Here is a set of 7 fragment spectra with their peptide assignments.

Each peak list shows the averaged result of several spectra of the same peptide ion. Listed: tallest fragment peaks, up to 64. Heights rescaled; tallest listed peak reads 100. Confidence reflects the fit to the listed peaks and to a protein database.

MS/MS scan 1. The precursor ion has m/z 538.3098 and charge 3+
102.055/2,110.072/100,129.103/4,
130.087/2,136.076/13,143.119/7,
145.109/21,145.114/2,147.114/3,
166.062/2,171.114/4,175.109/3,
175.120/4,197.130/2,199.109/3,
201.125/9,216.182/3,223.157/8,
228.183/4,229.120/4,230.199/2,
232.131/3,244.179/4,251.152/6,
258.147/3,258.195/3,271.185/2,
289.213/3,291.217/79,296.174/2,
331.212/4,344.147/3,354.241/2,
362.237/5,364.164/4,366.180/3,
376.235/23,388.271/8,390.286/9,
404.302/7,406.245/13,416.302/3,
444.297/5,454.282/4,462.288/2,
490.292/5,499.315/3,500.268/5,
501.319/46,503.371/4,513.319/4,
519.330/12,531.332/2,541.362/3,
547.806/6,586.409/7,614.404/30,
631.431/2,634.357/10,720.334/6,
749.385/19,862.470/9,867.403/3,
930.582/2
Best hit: [+144.1021]-VSIGIHIDDIDK[+144.1021] [very strong]
Fragment ions: 110.072 -> immonium H, 291.217 -> y1, 501.319 -> b4, 614.404 -> b5, 376.235 -> b6²⁺, 145.109 -> cleaved tag, 749.385 -> y5, 406.245 -> y2, 519.330 -> y3, 634.357 -> y4, 862.470 -> y6, 201.125 -> internal SI, 223.157 -> internal IH-CO, 586.409 -> a5, 143.119 -> internal IG-CO, 251.152 -> internal IH, 547.806 -> b9²⁺, 500.268 -> y7²⁺, 444.297 -> b3, 490.292 -> b8²⁺, 331.212 -> b2, 171.114 -> internal IG, 244.179 -> b1, 229.120 -> internal ID, 416.302 -> a3, 258.147 -> internal SIG, 216.182 -> a1, 366.180 -> internal HID, 344.147 -> internal IDD

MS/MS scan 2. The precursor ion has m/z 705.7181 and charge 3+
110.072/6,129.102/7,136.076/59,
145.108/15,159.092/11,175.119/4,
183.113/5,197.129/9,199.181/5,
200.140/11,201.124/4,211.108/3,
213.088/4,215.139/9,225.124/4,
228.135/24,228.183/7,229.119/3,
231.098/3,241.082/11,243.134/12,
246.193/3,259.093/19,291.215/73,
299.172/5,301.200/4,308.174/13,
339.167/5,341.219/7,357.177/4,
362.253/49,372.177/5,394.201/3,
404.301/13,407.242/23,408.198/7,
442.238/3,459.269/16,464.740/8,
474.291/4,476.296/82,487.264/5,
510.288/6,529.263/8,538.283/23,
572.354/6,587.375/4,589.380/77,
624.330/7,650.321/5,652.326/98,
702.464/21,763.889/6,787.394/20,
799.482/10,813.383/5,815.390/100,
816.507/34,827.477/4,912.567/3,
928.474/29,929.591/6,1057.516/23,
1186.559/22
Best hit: [+144.1021]-YVMNYLEEINLLNAK[+144.1021] [very strong]
Fragment ions: 815.390 -> b5, 652.326 -> b4, 476.296 -> y3, 589.380 -> y4, 291.215 -> y1, 136.076 -> immonium Y, 362.253 -> y2, 816.507 -> y6, 928.474 -> b6, 228.135 -> internal IN, 538.283 -> b3, 1057.516 -> b7, 407.242 -> b2, 1186.559 -> b8, 702.464 -> y5, 787.394 -> a5, 259.093 -> internal EE, 459.269 -> y3-NH3, 145.108 -> cleaved tag, 308.174 -> b1, 243.134 -> internal LE, 200.140 -> internal IN-CO, 241.082 -> internal EE-H2O, 799.482 -> y6-NH3, 215.139 -> internal LE-CO, 341.219 -> internal INL, 624.330 -> a4, 929.591 -> y7, 572.354 -> y4-NH3, 510.288 -> a3, 372.177 -> internal LEE, 339.167 -> internal EIN-H2O, 299.172 -> internal LNA, 357.177 -> internal EIN, 225.124 -> internal LE-H2O, 231.098 -> internal EE-CO, 912.567 -> y7-NH3

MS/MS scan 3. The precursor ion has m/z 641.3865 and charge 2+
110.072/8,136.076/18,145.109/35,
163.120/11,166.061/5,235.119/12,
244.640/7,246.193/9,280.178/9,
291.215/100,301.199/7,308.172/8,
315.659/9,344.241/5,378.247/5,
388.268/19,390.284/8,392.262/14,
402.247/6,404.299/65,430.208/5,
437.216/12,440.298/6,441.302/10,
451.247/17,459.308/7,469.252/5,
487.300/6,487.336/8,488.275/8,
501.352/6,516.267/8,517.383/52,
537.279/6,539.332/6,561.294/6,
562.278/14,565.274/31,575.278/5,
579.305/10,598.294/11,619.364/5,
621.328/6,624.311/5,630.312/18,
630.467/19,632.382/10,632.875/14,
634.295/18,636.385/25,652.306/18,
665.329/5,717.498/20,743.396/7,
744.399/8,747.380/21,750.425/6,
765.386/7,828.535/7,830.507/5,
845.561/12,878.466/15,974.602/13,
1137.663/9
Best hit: [+144.1021]-YEQSILLK[+144.1021] [very strong]
Fragment ions: 291.215 -> y1, 404.299 -> y2, 517.383 -> y3, 145.109 -> cleaved tag, 565.274 -> b3, 747.380 -> b5-H2O, 717.498 -> y5, 630.467 -> y4, 652.306 -> b4, 634.295 -> b4-H2O, 136.076 -> immonium Y, 878.466 -> b6, 632.875 -> precursor-NH3²⁺, 974.602 -> y7, 437.216 -> b2, 845.561 -> y6, 632.382 -> precursor-H2O²⁺, 280.178 -> a1, 308.172 -> b1, 828.535 -> y6-NH3, 765.386 -> b5, 537.279 -> a3, 624.311 -> a4

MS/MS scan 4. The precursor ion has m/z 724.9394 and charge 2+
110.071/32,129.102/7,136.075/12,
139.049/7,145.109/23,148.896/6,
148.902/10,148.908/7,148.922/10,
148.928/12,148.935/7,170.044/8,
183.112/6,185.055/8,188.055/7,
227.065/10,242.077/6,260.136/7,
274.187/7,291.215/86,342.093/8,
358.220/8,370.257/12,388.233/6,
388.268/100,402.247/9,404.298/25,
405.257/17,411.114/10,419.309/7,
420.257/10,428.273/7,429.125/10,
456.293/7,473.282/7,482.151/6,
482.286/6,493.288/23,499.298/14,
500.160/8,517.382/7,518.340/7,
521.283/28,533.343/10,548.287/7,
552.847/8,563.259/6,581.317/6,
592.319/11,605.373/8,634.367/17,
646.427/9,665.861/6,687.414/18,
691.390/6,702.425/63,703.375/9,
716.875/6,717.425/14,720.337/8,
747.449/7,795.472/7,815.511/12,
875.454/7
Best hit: [+144.1021]-VNYILPSLNK[+144.1021] [very strong]
Fragment ions: 291.215 -> y1, 702.425 -> y5, 521.283 -> b3, 493.288 -> a3, 145.109 -> cleaved tag, 634.367 -> b4, 405.257 -> y2, 815.511 -> y6, 136.075 -> immonium Y, 358.220 -> b2, 605.373 -> y4, 274.187 -> y1-NH3, 747.449 -> b5, 518.340 -> y3, 388.233 -> y2-NH3

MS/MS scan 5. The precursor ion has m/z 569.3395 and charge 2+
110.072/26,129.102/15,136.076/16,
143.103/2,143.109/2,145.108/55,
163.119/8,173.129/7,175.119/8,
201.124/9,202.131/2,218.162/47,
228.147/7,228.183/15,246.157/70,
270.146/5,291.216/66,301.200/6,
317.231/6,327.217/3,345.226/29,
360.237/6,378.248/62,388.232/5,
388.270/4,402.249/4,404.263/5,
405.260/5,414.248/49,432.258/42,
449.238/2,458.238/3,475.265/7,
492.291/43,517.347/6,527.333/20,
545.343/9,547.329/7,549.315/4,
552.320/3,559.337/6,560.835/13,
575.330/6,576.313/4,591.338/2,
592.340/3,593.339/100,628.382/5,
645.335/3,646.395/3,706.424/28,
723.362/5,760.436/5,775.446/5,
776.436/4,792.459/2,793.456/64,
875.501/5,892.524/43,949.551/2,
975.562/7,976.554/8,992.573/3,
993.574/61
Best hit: [+144.1021]-TVSITNSK[+144.1021] [very strong]
Fragment ions: 593.339 -> y4, 246.157 -> b1, 291.216 -> y1, 793.456 -> y6, 378.248 -> y2, 145.108 -> cleaved tag, 414.248 -> b3-H2O, 218.162 -> a1, 492.291 -> y3, 892.524 -> y7, 432.258 -> b3, 345.226 -> b2, 706.424 -> y5, 527.333 -> b4-H2O, 201.124 -> internal SI, 545.343 -> b4, 475.265 -> y3-NH3, 173.129 -> internal SI-CO, 360.237 -> y2-H2O, 517.347 -> a4, 575.330 -> y4-H2O, 317.231 -> a2, 628.382 -> b5-H2O, 404.263 -> a3, 775.446 -> y6-H2O, 875.501 -> y7-NH3, 760.436 -> b6, 576.313 -> y4-NH3, 776.436 -> y6-NH3, 646.395 -> b5, 327.217 -> b2-H2O, 202.131 -> internal SI M+1

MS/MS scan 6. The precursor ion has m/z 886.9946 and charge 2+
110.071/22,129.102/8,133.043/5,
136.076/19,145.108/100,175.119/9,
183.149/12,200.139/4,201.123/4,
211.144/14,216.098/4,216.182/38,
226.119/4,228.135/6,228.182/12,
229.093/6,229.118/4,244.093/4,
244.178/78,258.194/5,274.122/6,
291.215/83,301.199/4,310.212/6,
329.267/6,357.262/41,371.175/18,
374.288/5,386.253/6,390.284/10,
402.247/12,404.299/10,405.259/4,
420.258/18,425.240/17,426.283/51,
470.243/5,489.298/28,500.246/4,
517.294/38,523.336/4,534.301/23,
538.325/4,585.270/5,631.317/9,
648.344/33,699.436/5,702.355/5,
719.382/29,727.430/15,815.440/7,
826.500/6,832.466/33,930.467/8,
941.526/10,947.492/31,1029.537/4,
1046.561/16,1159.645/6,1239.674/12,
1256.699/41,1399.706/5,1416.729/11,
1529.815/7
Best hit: [+144.1021]-VIC[+57.0215]PLVDLANNEK[+144.1021] [very strong]
Fragment ions: 145.108 -> cleaved tag, 291.215 -> y1, 244.178 -> b1, 1256.699 -> y10, 357.262 -> b2, 216.182 -> a1, 517.294 -> b3, 832.466 -> y6, 648.344 -> y4, 947.492 -> y7, 719.382 -> y5, 489.298 -> a3, 534.301 -> y3, 371.175 -> internal IC[+57.0215]P, 420.258 -> y2, 425.240 -> internal PLVD, 1046.561 -> y8, 727.430 -> b5, 211.144 -> internal PL, 183.149 -> internal PL-CO, 402.247 -> y2-H2O, 1416.729 -> y11, 941.526 -> b7, 631.317 -> y4-NH3, 930.467 -> y7-NH3, 815.440 -> y6-NH3, 1529.815 -> y12, 274.122 -> internal IC[+57.0215], 329.267 -> a2, 826.500 -> b6, 229.093 -> internal NN, 1159.645 -> y9, 310.212 -> internal PLV, 470.243 -> internal C[+57.0215]PLV, 702.355 -> y5-NH3, 1399.706 -> y11-NH3, 133.043 -> immonium C(cam), 699.436 -> a5, 201.123 -> internal DL-CO, 244.093 -> internal NE, 229.118 -> internal DL, 216.098 -> internal NE-CO, 538.325 -> internal PLVDL, 1029.537 -> y8-NH3

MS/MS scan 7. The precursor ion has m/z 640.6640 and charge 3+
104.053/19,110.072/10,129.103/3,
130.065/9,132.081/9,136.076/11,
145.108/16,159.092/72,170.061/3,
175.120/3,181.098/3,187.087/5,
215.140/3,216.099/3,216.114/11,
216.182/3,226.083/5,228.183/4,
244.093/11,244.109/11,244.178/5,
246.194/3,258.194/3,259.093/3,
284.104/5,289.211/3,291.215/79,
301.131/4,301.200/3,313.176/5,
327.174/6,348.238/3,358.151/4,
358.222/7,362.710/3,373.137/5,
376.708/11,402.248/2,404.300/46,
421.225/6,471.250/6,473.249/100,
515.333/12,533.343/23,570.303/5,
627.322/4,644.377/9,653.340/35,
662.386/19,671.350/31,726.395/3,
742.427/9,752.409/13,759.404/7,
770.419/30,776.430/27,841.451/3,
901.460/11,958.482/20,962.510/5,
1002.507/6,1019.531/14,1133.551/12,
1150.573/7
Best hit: [+144.1021]-VNDPTVMGWNEEIK[+144.1021] [very strong]
Fragment ions: 473.249 -> b3, 291.215 -> y1, 159.092 -> immonium W, 404.300 -> y2, 653.340 -> b5-H2O, 671.350 -> b5, 770.419 -> b6, 776.430 -> y5, 533.343 -> y3, 958.482 -> b8, 662.386 -> y4, 104.053 -> immonium M, 145.108 -> cleaved tag, 1019.531 -> y7, 752.409 -> b6-H2O, 515.333 -> y3-H2O, 1133.551 -> y8-NH3, 901.460 -> b7, 216.114 -> internal GW-CO, 244.109 -> internal GW, 244.093 -> internal NE, 742.427 -> a6, 644.377 -> y4-H2O, 759.404 -> y5-NH3, 1150.573 -> y8, 358.222 -> b2, 1002.507 -> y7-NH3, 373.137 -> internal NEE, 962.510 -> y6, 244.178 -> b1, 570.303 -> b4, 226.083 -> internal NE-H2O, 301.131 -> internal WN, 358.151 -> internal GWN, 259.093 -> internal EE, 216.099 -> internal NE-CO, 216.182 -> a1

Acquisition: Derived from Plasmodium falciparum. Fragmentation was done with HCD.